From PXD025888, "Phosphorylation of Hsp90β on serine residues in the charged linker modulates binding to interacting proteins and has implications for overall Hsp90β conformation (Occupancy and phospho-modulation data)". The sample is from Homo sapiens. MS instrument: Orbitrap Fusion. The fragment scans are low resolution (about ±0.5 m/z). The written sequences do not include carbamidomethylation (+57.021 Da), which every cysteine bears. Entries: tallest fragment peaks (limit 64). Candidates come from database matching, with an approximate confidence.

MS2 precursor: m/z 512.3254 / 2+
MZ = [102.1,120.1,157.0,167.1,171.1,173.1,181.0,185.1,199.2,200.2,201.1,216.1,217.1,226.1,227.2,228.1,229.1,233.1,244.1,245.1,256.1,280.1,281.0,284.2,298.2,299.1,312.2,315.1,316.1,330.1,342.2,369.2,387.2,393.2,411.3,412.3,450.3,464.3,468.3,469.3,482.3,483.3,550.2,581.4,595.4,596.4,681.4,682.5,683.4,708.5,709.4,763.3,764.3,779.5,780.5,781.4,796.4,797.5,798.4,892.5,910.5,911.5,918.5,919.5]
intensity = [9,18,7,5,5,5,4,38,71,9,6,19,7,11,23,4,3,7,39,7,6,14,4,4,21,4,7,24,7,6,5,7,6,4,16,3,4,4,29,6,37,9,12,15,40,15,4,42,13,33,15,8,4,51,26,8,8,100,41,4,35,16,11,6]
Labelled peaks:
185.1 → y1 +R(+10)
298.2 → y2 +L
411.3 → y3 +L
468.3 → y4 +G
581.4 → y5 +L
682.5 → y6 +T
797.5 → y7 +D
910.5 → y8 +L
227.2 → b2 +IL
342.2 → b3 +D
167.1 → y1-H2O
280.1 → y2-H2O
393.2 → y3-H2O
450.3 → y4-H2O
892.5 → y8-H2O
595.4 → b6-H2O
708.5 → b7-H2O
199.2 → a2
412.3 → y3 13C
469.3 → y4 13C
596.4 → b6-H2O 13C
683.4 → y6 13C
709.4 → b7-H2O 13C
798.4 → y7 13C
911.5 → y8 13C
Interpretation: ILDTLGLLR(+10)
Conf.: 99%
Mods: a heavy SILAC label on R9; Calculated mass: 1022.6363 Da; Mass error: -0.1 ppm; Share of listed intensity explained: 59%; Organism: Homo sapiens; Observed mass: 1022.636 Da; Residues the ladder does not order: none